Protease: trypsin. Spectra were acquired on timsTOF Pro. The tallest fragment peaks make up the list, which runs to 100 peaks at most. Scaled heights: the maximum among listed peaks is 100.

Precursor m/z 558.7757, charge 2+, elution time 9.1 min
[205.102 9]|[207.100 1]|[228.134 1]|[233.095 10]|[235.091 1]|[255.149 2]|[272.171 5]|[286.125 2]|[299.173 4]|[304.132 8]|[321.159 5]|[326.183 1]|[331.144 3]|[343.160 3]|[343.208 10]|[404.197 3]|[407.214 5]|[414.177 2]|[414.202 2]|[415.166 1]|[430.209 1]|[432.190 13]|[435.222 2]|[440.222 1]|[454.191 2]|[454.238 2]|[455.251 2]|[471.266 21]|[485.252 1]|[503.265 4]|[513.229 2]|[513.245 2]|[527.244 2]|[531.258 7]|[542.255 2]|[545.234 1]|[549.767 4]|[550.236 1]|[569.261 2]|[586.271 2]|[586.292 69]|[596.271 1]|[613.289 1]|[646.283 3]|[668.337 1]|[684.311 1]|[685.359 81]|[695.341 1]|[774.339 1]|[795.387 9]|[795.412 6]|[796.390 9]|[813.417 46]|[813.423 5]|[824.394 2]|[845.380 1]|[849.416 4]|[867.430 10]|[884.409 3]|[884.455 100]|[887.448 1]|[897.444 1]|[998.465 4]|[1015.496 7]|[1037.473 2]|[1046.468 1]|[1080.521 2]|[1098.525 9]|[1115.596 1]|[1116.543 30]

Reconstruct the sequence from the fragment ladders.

Precursor (2+) at m/z 558.7757: neutral mass 1115.537 Da.

y series, read from the C-terminus, starting from water plus a proton (19.018):
y2 272.171: +253.153 = possibly P + R (order not shown)
y3 343.208: +71.037 = A
y4 471.266: +128.058 = Q
y5 586.292: +115.026 = D
y6 685.359: +99.067 = V
y7 813.423: +128.064 = Q
y8 884.455: +71.032 = A
y9 1015.496: +131.041 = M
What is left from the last y ion to MH+: 101.05 = T

b series, read from the N-terminus, starting from a proton (1.007):
b2 233.095: +232.088 = possibly M + T (order not shown)
b3 304.132: +71.037 = A
b4 432.190: +128.058 = Q
b5 531.258: +99.068 = V
b6 646.283: +115.025 = D
b7 774.339: +128.056 = Q
b8 845.380: +71.041 = A
MH+ - H2O - last b ion: 253.15 = possibly P + R (order not shown)

These steps get as far as TMAQVDQA(253.153 Da), leaving the gaps open.

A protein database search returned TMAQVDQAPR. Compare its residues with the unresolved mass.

PR accounts for the 253.153 gap (calc. 253.154).
Peptide mass: 1115.539 Da (calculated).

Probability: 99%
Fragment assignments: y8 (884.455); y6 (685.359); y5 (586.292); parent (1116.543); y4 (471.266); b4 (432.190); b2 (233.095); y8-NH3 (867.430); y3 (343.208); y7-NH3 (796.390); a2 (205.102); b3 (304.132); b5 (531.258); y9 (1015.496); y7-H2O (795.412); y2 (272.171); y7 (813.423); y7²⁺ (407.214); parent-H2O²⁺ (549.767); a5 (503.265); y9-NH3 (998.465); int(AQV) (299.173); b6 (646.283); a4 (404.197); int(QVD) (343.160); int(MAQ) (331.144); b5-H2O (513.245); y4-NH3 (454.238); b4-H2O (414.177); y5-NH3 (569.261); b7 (774.339); b8 (845.380); y3-NH3 (326.183); y6-NH3 (668.337); int(MAQV) (430.209); int(QV) (228.134); b4-NH3 (415.166)